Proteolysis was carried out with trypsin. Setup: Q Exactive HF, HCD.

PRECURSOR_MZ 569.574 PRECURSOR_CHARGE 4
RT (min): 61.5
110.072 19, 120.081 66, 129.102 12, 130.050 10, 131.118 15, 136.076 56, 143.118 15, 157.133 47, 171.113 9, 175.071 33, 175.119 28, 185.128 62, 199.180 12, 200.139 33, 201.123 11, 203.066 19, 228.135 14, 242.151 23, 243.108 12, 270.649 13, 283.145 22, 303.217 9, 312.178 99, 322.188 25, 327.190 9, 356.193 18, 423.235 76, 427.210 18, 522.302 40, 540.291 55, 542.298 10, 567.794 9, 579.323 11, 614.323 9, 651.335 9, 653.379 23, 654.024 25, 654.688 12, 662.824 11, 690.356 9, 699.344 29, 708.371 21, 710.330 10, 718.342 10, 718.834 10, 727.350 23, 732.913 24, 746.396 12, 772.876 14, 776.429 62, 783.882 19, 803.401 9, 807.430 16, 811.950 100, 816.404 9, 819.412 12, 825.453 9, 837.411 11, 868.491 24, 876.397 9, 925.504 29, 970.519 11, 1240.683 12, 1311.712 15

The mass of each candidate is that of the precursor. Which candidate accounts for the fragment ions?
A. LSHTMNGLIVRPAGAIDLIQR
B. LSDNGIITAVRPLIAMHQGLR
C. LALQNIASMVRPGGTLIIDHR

Answer: C

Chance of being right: 99%
Assignments:
175.119,y1
312.178,y2
427.210,y3
540.291,y4
270.649,y4^2
653.379,y5
327.190,y5^2
732.913,y13^2
776.429,y14^2
579.323,y16^3
925.504,y17^2
185.128,b2
811.950,b16^2
868.491,b17^2
522.302,b5-18
746.396,b15-18^2
157.133,a2
200.139,NI-28 internal
228.135,NI internal
242.151,LQ internal
243.108,QN internal
356.193,LQN internal
110.072,imm(H)